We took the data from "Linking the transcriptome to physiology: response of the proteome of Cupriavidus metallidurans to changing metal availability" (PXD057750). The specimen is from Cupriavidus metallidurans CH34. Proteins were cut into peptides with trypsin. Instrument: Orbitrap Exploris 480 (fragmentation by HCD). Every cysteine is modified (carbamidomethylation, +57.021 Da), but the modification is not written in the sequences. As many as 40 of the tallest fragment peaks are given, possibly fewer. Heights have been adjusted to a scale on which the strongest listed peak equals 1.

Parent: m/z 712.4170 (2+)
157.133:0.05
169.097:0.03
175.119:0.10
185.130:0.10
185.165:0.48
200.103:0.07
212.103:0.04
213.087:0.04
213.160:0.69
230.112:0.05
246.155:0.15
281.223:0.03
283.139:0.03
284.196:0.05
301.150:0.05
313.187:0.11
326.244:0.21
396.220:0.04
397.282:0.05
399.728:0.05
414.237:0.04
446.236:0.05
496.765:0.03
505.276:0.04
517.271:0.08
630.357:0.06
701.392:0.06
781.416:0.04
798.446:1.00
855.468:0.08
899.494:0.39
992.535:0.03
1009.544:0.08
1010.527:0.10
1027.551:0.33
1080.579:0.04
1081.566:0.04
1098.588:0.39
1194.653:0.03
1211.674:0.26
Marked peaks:
- 175.119: y1
- 246.155: y2
- 446.236: y4
- 517.271: y5
- 630.357: y6
- 701.392: y7
- 798.446: y8
- 399.728: y8(2+)
- 899.494: y9
- 1027.551: y10
- 1098.588: y11
- 1211.674: y12
- 213.160: b2
- 326.244: b3
- 397.282: b4
- 781.416: y8-NH3
- 1009.544: y10-H2O
- 1010.527: y10-NH3
- 505.276: y10-H2O(2+)
- 1080.579: y11-H2O
- 1081.566: y11-NH3
- 1194.653: y12-NH3
- 185.165: a2
- 157.133: LA-CO internal
- 169.097: PA internal
- 185.130: LA internal
- 200.103: AQ internal
- 212.103: QT-H2O internal
- 230.112: QT internal
- 283.139: AQT-H2O internal
- 284.196: VLA internal
- 301.150: AQT internal
- 313.187: LAQ internal
- 414.237: LAQT internal
Plausible peptides:
  IVLAQTPALAAEAR, probability 0.99
Elemental formula: C63H110N18O19
Calculated monoisotopic mass: 1422.8195 Da
Mass error: -0.0 ppm
Cleavages seen: 11 of 13
Source protein: Geranyltranstransferase (ispA, Q1LK33)
Taxon: Cupriavidus metallidurans
Peptide ends: one end was not made by the enzyme
Order not shown by the fragments: I1-V2, A11-E12